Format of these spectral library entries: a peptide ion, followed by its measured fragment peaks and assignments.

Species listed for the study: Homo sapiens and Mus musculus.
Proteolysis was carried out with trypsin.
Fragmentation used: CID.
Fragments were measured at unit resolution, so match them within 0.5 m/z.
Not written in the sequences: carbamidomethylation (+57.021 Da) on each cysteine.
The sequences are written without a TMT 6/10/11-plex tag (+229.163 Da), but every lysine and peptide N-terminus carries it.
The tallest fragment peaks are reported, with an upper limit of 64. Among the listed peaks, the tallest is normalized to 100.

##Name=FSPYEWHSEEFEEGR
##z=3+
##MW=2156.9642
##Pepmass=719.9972
# Peak m/z	Abundance	Annotation
232.2	9.4	y2
464.1	7.8	b2
490.3	6.0	y4
512.7	16.9
551.2	20.3	y9-H2O++
560.3	24.4	y9++
574.7	12.5
589.0	36.2	b7++
611.5	9.4
618.4	8.3
622.7	6.5
632.1	14.2	b8++
635.9	6.1
637.3	17.2	y5
644.4	39.0	y10-H2O++
653.3	31.0	y10++
654.0	14.6
661.4	6.4
666.8	5.9
673.0	6.0
675.3	6.0
677.2	6.1
681.2	5.5
684.5	11.3
685.4	7.0
687.6	19.4
688.5	17.7
692.7	9.4
696.4	10.8
697.2	7.1
698.4	9.0
699.4	12.0
701.9	8.0
704.4	6.6
706.2	6.8
708.1	33.3
709.2	8.3
712.8	5.6
714.2	77.3	parent-H2O+++
761.4	17.1	b10++
766.3	13.8	y6
767.3	6.9	y6 iso1
801.5	7.0
810.7	7.3
827.1	6.0
834.7	10.1	b11++
835.6	12.9
853.6	100.0	b5
882.5	10.1	y14-H2O++
891.0	6.5
895.4	20.2	y7
896.4	7.2	y7 iso1
899.1	14.6
900.0	13.1
955.7	7.9
964.0	47.3	b13++
982.3	69.7	y8
983.4	24.6	y8 iso1
984.2	6.0
992.3	7.4	b14++
1024.7	7.5
1039.4	46.4	b6
1040.4	13.0	b6 iso1
1119.3	10.5	y9
Certainty: very high

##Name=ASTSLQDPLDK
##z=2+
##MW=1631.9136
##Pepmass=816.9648
# Peak m/z	Abundance	Annotation
301.4	1.9
376.2	31.9	y1
377.1	3.3	y1 iso1
377.8	1.6
489.3	4.2	b3
490.5	1.3	b3 iso1
491.3	2.3	y2
558.3	1.3
576.4	4.8	b4
647.3	1.8
659.6	2.1
671.4	2.0	b5-H2O
683.3	1.6
684.3	2.7	y4-NH3
687.7	1.8
689.4	5.6	b5
690.7	1.7
700.8	3.4
701.4	100.0	y4
702.6	13.2	y4 iso1
703.9	2.7
722.9	1.6
738.0	2.1
746.9	3.1
763.9	2.4
784.8	2.0
785.8	2.8
787.2	1.5
789.5	1.8
793.2	1.8
794.7	1.7
795.6	1.8
796.5	1.5
799.2	3.6
802.2	1.8
808.0	14.4	parent-H2O++
809.1	2.1
901.2	1.4
914.9	2.6
915.6	1.6
926.5	1.9
931.3	2.8
931.9	3.5
932.5	83.3	b7
933.5	24.9	b7 iso1
935.0	2.0
944.5	2.3	y6
967.4	1.4
1057.5	3.4	y7
1142.6	1.8
1144.5	3.7	y8
1145.6	1.8	y8 iso1
1146.8	1.4
1257.5	26.1	b10
1258.5	7.9	b10 iso1
1332.5	2.2	y10
1333.6	2.4
1403.4	2.9
1404.5	2.2
1457.7	1.5
1475.4	2.9
1476.5	1.4
1477.4	2.1
1478.3	4.2
Certainty: very high